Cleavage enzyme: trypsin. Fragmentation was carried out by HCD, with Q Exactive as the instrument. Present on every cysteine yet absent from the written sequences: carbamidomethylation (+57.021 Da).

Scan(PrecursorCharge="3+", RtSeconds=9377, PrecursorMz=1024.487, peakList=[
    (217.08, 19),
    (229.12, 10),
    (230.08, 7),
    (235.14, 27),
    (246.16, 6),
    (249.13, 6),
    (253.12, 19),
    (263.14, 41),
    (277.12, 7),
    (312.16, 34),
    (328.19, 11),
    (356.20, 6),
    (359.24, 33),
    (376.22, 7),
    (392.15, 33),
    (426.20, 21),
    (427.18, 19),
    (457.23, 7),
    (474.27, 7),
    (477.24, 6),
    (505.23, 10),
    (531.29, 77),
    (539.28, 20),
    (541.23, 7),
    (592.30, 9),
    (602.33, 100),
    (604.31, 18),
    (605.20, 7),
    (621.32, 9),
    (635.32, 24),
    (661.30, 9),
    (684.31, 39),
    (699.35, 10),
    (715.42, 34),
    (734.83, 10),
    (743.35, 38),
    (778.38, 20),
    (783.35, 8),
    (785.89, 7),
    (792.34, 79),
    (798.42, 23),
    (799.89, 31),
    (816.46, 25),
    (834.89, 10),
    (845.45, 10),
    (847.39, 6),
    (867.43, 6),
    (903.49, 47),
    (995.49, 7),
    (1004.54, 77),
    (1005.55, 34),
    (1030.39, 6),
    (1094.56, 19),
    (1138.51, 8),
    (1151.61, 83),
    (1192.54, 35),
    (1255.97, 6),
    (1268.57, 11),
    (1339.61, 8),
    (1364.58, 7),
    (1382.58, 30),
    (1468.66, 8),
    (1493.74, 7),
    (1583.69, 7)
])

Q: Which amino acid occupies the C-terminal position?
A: That is arginine (R).

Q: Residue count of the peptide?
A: Its length is 28 residues.

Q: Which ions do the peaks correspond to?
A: 217.08 (DT internal), 229.12 (LD internal), 230.08 (DN internal), 235.14 (a2), 246.16 (y2), 249.13 (FT internal), 263.14 (b2), 312.16 (DPV internal), 359.24 (y3), 376.22 (b3), 426.20 (PVDN internal), 427.18 (DPVD internal), 474.27 (y4), 531.29 (y5), 539.28 (PVDNL internal), 592.30 (b5), 602.33 (y6), 715.42 (y7), 778.38 (b6), 816.46 (y8), 845.45 (y16 2+), 847.39 (b7-H2O), 903.49 (y9), 1004.54 (y10), 1138.51 (b10), 1151.61 (y11), 1339.61 (y25-H2O 2+), 1364.58 (b12-H2O), 1382.58 (b12)

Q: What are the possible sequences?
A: VYLDTWSSDAEDPVDNLFTSTIAGDLAR - 90%

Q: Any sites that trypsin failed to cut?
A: None were missed.

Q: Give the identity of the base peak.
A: m/z 602.33 is due to y6, that is, the last 6 residues (AGDLAR), charge 1+.

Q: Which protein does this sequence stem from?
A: Uncharacterized protein (NEMVEDRAFT_v1g203764, A7RXV5), residues 230 to 257 (shared; other genes: 1).